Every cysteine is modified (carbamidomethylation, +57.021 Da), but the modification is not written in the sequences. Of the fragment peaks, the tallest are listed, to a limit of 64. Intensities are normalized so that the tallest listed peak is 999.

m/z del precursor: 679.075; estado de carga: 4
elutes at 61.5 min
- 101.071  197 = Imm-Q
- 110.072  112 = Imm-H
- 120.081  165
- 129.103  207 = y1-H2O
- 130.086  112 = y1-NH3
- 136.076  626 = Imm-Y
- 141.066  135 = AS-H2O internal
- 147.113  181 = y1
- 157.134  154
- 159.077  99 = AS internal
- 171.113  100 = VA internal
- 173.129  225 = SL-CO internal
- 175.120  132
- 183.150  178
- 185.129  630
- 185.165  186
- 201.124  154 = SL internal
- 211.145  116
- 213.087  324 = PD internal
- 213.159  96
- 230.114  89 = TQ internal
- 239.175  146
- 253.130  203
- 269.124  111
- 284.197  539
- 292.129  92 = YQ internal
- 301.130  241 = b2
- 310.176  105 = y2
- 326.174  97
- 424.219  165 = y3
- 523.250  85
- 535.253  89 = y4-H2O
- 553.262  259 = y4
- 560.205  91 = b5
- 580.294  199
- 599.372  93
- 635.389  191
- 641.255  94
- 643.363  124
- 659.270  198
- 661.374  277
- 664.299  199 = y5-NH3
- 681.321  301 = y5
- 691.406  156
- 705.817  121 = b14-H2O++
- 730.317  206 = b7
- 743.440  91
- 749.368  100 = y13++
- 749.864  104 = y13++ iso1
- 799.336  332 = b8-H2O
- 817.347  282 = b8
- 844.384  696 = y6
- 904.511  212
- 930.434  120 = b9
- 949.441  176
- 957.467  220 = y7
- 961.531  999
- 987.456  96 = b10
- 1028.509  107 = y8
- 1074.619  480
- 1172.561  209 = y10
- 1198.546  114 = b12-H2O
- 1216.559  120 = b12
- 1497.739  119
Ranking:
- YHGDSVASLGTQPDLGSALYQENYK (almost certain, 99%)
Theoretical neutral mass: 2712.2667 Da
Explained intensity: 53%
Bonds covered: 16 of 24
Protein match: Methylcrotonoyl-CoA carboxylase beta chain, mitochondrial (MCCC2, Q9HCC0)
Residues: 23-47
Taxon: Homo sapiens
Precursor neutral mass: 2712.271 Da
Another precursor seems to contribute: IAVIGGGVSGLSSIK (2+, m/z 679.41): 185.129 b2, 284.197 b3, 904.511 y10, 961.531 y11, 1074.619 y12

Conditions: The sample originates from Homo sapiens. The sample: material: liver tissue; method: LC-MS/MS, Q Exactive HF. Spectra were acquired by HCD fragmentation.